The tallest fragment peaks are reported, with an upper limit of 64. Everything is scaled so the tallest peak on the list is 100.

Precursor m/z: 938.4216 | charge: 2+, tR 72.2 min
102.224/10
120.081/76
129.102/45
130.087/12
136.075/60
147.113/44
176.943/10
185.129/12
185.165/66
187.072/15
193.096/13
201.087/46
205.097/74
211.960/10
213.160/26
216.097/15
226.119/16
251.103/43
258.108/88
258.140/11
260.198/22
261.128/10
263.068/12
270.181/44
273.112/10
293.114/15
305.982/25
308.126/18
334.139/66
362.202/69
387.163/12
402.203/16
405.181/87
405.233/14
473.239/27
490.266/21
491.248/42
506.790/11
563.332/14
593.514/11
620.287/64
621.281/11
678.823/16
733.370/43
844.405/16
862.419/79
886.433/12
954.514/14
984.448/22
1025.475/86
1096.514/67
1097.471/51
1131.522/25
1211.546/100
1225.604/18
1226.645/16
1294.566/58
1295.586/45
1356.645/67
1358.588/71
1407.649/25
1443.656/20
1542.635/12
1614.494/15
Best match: FGEALM[+15.9949]DAYELEESQK
Estimated probability: 99%
PTMs: oxidation on M6 | Theoretical neutral mass: 1874.8244 Da | Matched intensity: 62% | Protein match: Spore coat protein, manganese catalase (cotD, Q181Y5) | Protein's organism: Clostridioides difficile | Precursor neutral mass: 1874.829 Da
Explained peaks: 120.08 -> imm F, 129.10 -> y1-18, 130.09 -> y1-17, 136.08 -> imm Y, 147.11 -> y1, 185.13 -> internal AL, 187.07 -> internal GE, 201.09 -> internal EA, 205.10 -> b2, 216.10 -> internal SQ, 258.11 -> internal GEA, 261.13 -> internal LM[+15.9949], 263.07 -> internal M[+15.9949]D, 293.11 -> internal YE, 334.14 -> b3, 362.20 -> y3, 387.16 -> b4-18, 405.18 -> b4, 473.24 -> y4-18, 491.25 -> y4, 620.29 -> y5, 733.37 -> y6, 844.41 -> y7-18, 862.42 -> y7, 1025.48 -> y8, 1096.51 -> y9, 1211.55 -> y10, 1358.59 -> y11
Apparently also in the isolation window: VLGYSPQFSEYETDIK, charge 2, m/z 938.46; its peaks: 213.16 -> b2, 260.20 -> y2, 270.18 -> b3, 984.45 -> y8, 1131.52 -> y9, 1443.66 -> y12

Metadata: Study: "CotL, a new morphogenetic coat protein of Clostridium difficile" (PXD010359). The material is from Clostridioides difficile 630. Conditions of this sample: strain: 630; material: spores; extract: total spore proteins, urea 8 M. Protein digestion was performed with trypsin. Measured on Q Exactive HF (HCD).